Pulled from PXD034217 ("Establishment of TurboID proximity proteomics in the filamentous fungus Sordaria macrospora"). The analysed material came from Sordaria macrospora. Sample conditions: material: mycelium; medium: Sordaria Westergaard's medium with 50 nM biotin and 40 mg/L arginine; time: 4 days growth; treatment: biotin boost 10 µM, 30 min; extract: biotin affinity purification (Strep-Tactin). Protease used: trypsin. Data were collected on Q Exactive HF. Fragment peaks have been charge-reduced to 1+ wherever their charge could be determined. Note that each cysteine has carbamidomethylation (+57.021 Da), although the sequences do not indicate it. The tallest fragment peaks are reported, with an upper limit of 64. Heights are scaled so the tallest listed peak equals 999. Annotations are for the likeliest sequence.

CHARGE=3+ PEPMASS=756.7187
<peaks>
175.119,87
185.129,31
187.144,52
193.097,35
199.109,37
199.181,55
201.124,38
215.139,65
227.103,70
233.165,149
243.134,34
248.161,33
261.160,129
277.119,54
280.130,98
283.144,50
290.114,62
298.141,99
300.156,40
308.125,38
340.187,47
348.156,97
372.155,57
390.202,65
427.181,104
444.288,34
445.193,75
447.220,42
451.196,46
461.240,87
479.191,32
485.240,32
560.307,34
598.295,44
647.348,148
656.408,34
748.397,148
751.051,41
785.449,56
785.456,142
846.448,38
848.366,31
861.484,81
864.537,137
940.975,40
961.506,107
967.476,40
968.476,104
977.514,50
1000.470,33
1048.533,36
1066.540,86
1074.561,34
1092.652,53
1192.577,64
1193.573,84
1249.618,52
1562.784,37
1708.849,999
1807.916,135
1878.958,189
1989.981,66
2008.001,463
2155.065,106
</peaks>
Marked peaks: 175.119 [y1], 187.144 [LT-CO internal], 215.139 [LT internal], 233.165 [a2], 261.160 [b2], 277.119 [FE internal], 300.156 [EAV internal], 348.156 [FEA internal], 390.202 [b3], 461.240 [b4], 560.307 [b5], 647.348 [y6], 748.397 [y7], 751.051 [p-NH3+++], 861.484 [y8], 1708.849 [y17], 1807.916 [y18], 1878.958 [y19], 1989.981 [y20-H2O], 2008.001 [y20], 2155.065 [y21]
Likeliest peptide: IFEAVPELVGGSADLTGSNLTR plus a sodium ion in place of a proton (+21.982 Da), site not determined
ID confidence: toss-up
Could also be: none